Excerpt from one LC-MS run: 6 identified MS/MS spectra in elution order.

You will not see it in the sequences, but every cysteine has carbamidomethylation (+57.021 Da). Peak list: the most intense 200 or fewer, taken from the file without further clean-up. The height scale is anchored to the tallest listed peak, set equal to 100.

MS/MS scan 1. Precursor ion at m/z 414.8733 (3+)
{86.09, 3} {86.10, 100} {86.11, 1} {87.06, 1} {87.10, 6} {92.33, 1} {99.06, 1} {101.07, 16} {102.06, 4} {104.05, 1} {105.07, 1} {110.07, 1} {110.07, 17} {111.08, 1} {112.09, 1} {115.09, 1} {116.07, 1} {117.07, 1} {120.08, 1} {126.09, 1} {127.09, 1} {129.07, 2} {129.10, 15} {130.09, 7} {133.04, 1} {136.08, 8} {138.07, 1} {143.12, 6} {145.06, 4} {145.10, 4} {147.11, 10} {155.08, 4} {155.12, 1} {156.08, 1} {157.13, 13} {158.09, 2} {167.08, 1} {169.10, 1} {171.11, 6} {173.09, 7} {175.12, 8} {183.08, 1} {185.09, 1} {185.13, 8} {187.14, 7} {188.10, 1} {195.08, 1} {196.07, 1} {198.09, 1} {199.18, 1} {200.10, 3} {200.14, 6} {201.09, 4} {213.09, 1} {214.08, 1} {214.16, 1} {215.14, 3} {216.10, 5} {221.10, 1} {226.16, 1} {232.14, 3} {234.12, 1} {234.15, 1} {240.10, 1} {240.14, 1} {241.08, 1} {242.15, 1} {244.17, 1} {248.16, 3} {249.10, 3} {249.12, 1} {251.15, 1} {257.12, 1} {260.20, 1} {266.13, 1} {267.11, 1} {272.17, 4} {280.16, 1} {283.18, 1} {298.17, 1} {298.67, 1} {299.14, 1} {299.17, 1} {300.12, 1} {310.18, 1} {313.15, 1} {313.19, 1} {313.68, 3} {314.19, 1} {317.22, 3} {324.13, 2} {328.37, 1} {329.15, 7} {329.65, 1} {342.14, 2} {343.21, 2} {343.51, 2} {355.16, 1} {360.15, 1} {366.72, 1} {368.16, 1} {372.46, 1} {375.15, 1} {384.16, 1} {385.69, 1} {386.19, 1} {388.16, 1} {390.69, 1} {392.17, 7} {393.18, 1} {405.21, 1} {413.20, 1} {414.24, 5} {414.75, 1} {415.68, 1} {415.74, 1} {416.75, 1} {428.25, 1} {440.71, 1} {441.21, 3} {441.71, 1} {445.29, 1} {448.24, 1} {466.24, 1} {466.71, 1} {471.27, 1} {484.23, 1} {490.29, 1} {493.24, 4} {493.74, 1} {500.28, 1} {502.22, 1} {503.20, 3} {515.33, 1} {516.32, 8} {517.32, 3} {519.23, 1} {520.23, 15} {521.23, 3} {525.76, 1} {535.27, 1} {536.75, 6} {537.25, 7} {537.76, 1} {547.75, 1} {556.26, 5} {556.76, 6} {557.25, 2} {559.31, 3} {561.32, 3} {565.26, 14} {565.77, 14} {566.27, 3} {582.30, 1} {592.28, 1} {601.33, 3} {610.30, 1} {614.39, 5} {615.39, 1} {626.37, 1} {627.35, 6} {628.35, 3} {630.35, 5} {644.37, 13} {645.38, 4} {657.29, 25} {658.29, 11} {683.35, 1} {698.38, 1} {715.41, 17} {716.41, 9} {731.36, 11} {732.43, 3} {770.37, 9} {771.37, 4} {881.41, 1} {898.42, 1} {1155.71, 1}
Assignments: y1 (175.12), y2 (232.14), y3 (392.17), y4 (520.23), y5 (657.29), y5++ (329.15), y6 (770.37), y6++ (385.69), y8++ (493.24), y9++ (536.75), y10++ (565.26), b2 (171.11), y1-NH3 (158.09), y4-H2O (502.22), y4-NH3 (503.20), y7-NH3 (881.41), y7-NH3++ (441.21), y8-H2O++ (484.23), y10-H2O++ (556.26), b3-H2O (240.14), a2 (143.12), internal-GS-CO (117.07), internal-GS (145.06), internal-SQ-CO (188.10), internal-SQ-H2O (198.09), internal-QL-CO (214.16), internal-SQ (216.10), internal-QL (242.15), internal-LH (251.15), internal-HQ (266.13), internal-GSSQ (360.15), internal-SQLH (466.24), imm(L/I) (86.10), imm(Q) (101.07), imm(H) (110.07), imm(R-NH3) (112.09), imm(C(cam)) (133.04), imm(L/I) 13C (87.10), imm(H) 13C (111.08), y5++ 13C (329.65), y3 13C (393.18), y7-NH3++ 13C (441.71), y8++ 13C (493.74), y4 13C (521.23), y9++ 13C (537.25), y10-H2O++ 13C (556.76), y10++ 13C (565.77), y10++ 13C2 (566.27), y5 13C (658.29), y6 13C (771.37)
Likeliest peptide: LGSSQLHQCGR (very high)
Chemical formula: C49H83N19O17S; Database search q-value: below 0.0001; Organism: Mus musculus
Likely co-fragmented peptide: IAQAQGLK, charge 2, m/z 414.75; its peaks: y1 (147.11), b2 (185.13), y2 (260.20), b3 (313.19), y3 (317.22), y5 (516.32), y6 (644.37), y7 (715.41)

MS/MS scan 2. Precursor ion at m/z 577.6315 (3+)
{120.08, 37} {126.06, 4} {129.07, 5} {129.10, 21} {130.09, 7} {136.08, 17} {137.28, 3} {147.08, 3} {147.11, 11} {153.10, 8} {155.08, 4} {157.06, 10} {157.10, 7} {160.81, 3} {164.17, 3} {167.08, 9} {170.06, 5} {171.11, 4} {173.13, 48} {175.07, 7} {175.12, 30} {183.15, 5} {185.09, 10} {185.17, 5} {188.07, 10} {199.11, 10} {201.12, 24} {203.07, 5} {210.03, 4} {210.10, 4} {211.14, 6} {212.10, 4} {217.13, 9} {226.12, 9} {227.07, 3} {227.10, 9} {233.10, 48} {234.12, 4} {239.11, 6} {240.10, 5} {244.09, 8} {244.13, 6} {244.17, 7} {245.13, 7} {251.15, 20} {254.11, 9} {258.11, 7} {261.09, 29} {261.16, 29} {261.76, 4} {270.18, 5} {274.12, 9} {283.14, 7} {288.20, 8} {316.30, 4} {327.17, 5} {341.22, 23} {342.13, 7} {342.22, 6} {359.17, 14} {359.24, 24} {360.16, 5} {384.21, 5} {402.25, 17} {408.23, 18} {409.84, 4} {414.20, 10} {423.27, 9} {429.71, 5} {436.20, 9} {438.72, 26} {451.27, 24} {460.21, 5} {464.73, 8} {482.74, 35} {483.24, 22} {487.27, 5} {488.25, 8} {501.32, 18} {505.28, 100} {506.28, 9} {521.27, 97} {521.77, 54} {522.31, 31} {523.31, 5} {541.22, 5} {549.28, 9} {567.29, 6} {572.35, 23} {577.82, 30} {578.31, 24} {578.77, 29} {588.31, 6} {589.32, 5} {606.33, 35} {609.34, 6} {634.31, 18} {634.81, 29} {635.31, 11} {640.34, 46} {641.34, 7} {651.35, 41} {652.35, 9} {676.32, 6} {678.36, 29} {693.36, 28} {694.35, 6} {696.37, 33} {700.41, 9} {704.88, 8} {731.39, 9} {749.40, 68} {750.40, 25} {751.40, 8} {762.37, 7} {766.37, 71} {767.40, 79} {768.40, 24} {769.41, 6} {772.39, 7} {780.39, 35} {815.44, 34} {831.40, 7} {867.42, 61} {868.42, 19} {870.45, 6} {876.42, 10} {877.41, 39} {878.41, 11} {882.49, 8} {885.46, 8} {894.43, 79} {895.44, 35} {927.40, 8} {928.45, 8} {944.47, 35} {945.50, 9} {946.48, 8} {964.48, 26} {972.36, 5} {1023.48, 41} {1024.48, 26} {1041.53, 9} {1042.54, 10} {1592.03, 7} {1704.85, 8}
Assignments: y1 (147.11), y2 (261.16), y3 (408.23), y4 (505.28), y5 (606.33), y6 (693.36), y7 (780.39), y8 (867.42), y9 (964.48), y9++ (482.74), b2 (201.12), b4 (451.27), b6 (609.34), b7 (696.37), b8 (767.40), b8++ (384.21), y1-H2O (129.10), y1-NH3 (130.09), y2-NH3 (244.13), y4-H2O (487.27), y4-NH3 (488.25), y5-H2O (588.31), y6-NH3 (676.32), b4-H2O++ (217.13), b7-H2O (678.36), b8-H2O (749.40), a2 (173.13), a4 (423.27), internal-PFN (359.17), imm(F) (120.08), y9++ 13C (483.24), y4 13C (506.28), b8-H2O 13C (750.40), b8-H2O 13C2 (751.40), b8 13C (768.40), y8 13C (868.42)
Likeliest peptide: TVLHTGSAPSSSTPFNK (very high)
Chemical formula: C75H119N21O26; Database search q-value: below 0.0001; Organism: Mus musculus
Likely co-fragmented peptide: MEQDEYALR, charge 2, m/z 577.76; its peaks: y1 (175.12), b2 (261.09), y2 (288.20), y3 (359.24), y4 (522.31), y6 (766.37), y7 (894.43)

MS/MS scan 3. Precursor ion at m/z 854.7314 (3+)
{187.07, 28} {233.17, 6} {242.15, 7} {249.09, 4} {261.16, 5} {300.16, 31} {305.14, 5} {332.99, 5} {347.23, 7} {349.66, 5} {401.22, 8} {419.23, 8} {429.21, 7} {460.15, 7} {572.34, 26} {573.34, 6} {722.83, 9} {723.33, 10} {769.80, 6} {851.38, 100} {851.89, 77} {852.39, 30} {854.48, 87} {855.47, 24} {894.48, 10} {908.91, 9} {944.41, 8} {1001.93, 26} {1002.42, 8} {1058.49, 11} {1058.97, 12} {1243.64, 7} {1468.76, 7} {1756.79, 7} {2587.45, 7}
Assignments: y3 (347.23), y6 (572.34), y9 (894.48), y16++ (851.38), y17++ (908.91), y18++ (944.41), y19++ (1001.93), y20++ (1058.49), b2 (187.07), b3 (300.16), b4-H2O (429.21), internal-LF-CO (233.17), internal-LF (261.16), internal-DPCS (460.15), y6 13C (573.34), y16++ 13C (851.89), y16++ 13C2 (852.39), y19++ 13C (1002.42)
Likeliest peptide: EGLFLDADPCSDQGYHANPGATVK (high)
Chemical formula: C110H164N30O39S; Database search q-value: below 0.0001; Organism: Mus musculus

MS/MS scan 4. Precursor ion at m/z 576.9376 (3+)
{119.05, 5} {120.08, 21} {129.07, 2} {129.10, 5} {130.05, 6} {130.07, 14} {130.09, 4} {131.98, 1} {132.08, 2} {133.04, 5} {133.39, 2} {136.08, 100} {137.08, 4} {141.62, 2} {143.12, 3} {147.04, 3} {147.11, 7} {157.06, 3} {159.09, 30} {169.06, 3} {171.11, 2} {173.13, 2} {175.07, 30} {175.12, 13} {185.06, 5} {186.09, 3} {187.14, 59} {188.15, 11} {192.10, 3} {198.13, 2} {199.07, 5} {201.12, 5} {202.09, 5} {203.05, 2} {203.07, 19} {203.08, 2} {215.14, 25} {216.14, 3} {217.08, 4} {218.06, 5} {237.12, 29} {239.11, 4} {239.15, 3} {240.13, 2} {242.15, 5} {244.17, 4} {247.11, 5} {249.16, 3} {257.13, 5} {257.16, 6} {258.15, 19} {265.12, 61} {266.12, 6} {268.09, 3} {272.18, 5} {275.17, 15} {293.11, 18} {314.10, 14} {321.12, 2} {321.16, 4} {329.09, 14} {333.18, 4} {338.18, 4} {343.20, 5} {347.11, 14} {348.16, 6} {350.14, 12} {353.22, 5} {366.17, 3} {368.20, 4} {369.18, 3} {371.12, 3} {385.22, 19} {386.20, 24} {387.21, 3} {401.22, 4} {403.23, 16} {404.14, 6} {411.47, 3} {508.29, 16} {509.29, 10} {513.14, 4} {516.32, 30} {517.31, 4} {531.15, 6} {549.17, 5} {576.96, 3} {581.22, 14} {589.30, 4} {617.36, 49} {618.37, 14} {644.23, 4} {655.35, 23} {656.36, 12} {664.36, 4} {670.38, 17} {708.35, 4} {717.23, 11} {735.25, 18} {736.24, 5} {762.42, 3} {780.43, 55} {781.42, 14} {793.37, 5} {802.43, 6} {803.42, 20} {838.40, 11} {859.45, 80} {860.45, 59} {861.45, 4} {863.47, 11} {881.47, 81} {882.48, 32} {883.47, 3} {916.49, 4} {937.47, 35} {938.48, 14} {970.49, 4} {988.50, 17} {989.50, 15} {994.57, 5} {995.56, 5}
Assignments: y1 (147.11), y2 (275.17), y3 (403.23), y4 (516.32), y5 (617.36), y6 (780.43), y7 (881.47), y8 (994.57), b2 (203.07), b5 (549.17), y1-H2O (129.10), y1-NH3 (130.09), y2-H2O (257.16), y2-NH3 (258.15), y3-H2O (385.22), y3-NH3 (386.20), y6-H2O (762.42), y7-H2O (863.47), b2-H2O (185.06), b3-H2O (314.10), b4-H2O (371.12), b5-H2O (531.15), b6-H2O (717.23), a2 (175.07), internal-IT-CO (187.14), internal-SE-H2O (199.07), internal-IT (215.14), internal-SE (217.08), internal-GC (218.06), internal-TY-CO (237.12), internal-LQ (242.15), internal-TY-H2O (247.11), internal-QQ (257.13), internal-TY (265.12), internal-TLQ (343.20), internal-TYT-H2O (348.16), internal-TYT (366.17), internal-WIT (401.22), internal-GCW (404.14), imm(C(cam)) (133.04), imm(Y) (136.08), imm(W) (159.09), imm(Y) 13C (137.08), internal-IT-CO 13C (188.15), internal-IT 13C (216.14), internal-TY 13C (266.12), y3-NH3 13C (387.21), y5 13C (618.37), y6 13C (781.42), y7 13C (882.48), y8 13C (995.56)
Likeliest peptide: DSEGCWITYTLQQK (very high)
Chemical formula: C75H113N19O26S; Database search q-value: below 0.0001; Organism: Mus musculus
Likely co-fragmented peptide: YEGFFGLYR, charge 2, m/z 576.28; its peaks: y1 (175.12), b2 (293.11), y2 (338.18), b3 (350.14), y4 (508.29), y5 (655.35), y6 (802.43), y7 (859.45), y8 (988.50)

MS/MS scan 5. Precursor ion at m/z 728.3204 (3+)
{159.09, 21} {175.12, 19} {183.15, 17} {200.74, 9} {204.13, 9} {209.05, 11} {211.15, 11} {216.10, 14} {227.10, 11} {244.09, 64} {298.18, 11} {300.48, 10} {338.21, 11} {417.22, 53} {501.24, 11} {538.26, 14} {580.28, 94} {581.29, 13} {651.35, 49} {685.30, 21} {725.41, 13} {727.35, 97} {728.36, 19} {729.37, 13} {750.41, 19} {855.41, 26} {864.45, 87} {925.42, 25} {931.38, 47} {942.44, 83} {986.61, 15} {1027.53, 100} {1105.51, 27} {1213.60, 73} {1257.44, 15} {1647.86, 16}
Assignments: y1 (175.12), y3 (417.22), y4 (580.28), y6 (855.41), y7 (942.44), y8 (1105.51), b8 (931.38), y7-NH3 (925.42), internal-PLS (298.18), internal-PLSEEE (685.30)
Likeliest peptide: MDPLSEEEFYSQFYNQR (high)
Chemical formula: C97H135N23O33S; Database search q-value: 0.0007; Organism: Mus musculus

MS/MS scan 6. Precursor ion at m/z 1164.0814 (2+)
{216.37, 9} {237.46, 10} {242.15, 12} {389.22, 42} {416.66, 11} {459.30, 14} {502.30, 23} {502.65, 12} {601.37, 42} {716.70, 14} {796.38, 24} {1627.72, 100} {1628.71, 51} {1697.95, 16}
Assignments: y7 (796.38), y14 (1627.72), b3 (389.22), b4 (502.30), b5 (601.37), internal-LQ (242.15), y14 13C (1628.71)
Likeliest peptide: FLQLVVPSDSCWVGLSYDNK (high)
Chemical formula: C106H159N25O32S; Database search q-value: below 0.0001; Organism: Mus musculus

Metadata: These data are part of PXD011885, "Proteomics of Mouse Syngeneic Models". The specimen is from Mus musculus. Ten commonly used mouse syngeneic tumor models were characterised by proteomics, alongside genomics and transcriptomics, to compare them with human tumors for immuno-oncology model selection. Cells grown in vitro and tumors grown in immunocompetent strain-matched mice were split into membrane-enriched and soluble fractions. These runs are membrane fractions, one per model. Sample details: strain: EL4; tumor type: T cell lymphoma; extract: membrane-enriched fraction. Enzyme used for proteolysis: trypsin. Precursors were fragmented using HCD; instrument: Q Exactive.